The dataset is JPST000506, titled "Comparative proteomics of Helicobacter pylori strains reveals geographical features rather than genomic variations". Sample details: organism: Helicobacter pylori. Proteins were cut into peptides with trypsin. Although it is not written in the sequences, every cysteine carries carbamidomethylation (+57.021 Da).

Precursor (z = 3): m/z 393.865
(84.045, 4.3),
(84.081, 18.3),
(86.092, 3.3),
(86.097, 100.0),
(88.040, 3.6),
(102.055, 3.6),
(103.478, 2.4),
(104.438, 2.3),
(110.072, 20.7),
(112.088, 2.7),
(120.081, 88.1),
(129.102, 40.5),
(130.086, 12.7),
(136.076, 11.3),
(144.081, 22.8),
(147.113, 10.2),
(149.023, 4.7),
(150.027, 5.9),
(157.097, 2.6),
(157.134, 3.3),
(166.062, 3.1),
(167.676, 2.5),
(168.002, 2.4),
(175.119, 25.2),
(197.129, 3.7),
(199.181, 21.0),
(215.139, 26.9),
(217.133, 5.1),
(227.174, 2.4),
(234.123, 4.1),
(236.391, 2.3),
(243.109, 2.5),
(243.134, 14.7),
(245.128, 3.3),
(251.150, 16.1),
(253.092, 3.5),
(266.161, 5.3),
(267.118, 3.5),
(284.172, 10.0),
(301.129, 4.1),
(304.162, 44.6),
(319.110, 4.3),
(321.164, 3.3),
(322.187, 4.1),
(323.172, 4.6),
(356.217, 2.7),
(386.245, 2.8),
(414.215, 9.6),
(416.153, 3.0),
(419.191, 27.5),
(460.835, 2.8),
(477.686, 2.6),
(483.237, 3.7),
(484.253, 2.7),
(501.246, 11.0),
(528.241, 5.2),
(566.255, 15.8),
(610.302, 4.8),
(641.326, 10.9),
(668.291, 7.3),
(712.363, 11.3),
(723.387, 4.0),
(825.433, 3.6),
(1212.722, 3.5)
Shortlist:
- LHYSLFDER: 0.99
Mods: none | Formula: C54H78N14O16 | Calculated monoisotopic mass: 1178.5720 Da | Intensity explained: 54% | Cleavages seen: 7 of 8 | Precursor neutral mass: 1178.573 Da
Interpreted peaks: y1 (175.12), y2 (304.16), y3 (419.19), y4 (566.26), b2 (251.15), b3 (414.22), b4 (501.25), b4-H2O (483.24), HY internal (301.13), E-H2O immonium (84.05), L/I immonium (86.10), D immonium (88.04), E immonium (102.06), H immonium (110.07), R-NH3 immonium (112.09), F immonium (120.08), Y immonium (136.08)
Further peaks fit a co-eluting peptide: LLELALEDHK, charge 3, m/z 394.22; its peaks: y1 (147.11), b2 (227.17), y2 (284.17), b3 (356.22), y4 (528.24), y5 (641.33), y6 (712.36)